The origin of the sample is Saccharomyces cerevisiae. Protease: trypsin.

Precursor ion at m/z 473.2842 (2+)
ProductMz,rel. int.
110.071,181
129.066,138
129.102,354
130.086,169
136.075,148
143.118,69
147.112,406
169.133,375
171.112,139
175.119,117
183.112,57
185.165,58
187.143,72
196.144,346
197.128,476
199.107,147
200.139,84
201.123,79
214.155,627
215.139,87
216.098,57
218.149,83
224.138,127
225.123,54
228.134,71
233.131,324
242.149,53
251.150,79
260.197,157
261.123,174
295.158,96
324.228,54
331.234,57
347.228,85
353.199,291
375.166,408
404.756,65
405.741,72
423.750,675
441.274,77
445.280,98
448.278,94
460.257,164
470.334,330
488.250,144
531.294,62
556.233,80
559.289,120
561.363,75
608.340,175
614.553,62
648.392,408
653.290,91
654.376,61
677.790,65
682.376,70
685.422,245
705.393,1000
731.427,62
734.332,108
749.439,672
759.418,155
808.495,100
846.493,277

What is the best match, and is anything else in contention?
VPTSLTSIK
Probability correct: 99%

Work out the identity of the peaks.
147.112 is y1 +K, 260.197 is y2 +I, 347.228 is y3 +S, 448.278 is y4 +T, 561.363 is y5 +L, 648.392 is y6 +S, 749.439 is y7 +T, 846.493 is y8 +P, 423.750 is y8(2+), 197.128 is b2 +VP, 129.102 is y1-18, 130.086 is y1-17, 731.427 is y7-18, 169.133 is a2

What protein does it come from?
Pre-mRNA-splicing factor 8 (PRP8, P33334), residues 1234 to 1242.

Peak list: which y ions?
y1, y2, y3, y4, y5, y6, y7 and y8.

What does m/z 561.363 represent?
m/z 561.363 represents y5, namely the last 5 residues (LTSIK), charge 1+.